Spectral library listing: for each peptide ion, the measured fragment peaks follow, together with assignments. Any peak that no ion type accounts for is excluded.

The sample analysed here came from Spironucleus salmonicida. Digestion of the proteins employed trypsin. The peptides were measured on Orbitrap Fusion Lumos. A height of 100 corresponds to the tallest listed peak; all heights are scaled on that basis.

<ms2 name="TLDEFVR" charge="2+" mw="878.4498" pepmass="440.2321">
<peak_mz>120.080 158.092 175.118 187.143 215.138 245.075 257.159 274.186 330.165 392.143 421.254 532.286 550.296 647.311 648.298 665.322 778.406</peak_mz>
<intensity>12 2 14 61 7 4 1 2 2 5 7 1 22 2 2 100 9</intensity>
<ion>"imm(F)" "y1-NH3" "y1" "a2" "b2" "int DE" "y2-NH3" "y2" "b3" "int DEF" "y3" "y4-H2O" "y4" "y5-H2O" "y5-NH3" "y5" "y6"</ion>
</ms2>
Chance of being right: 0.99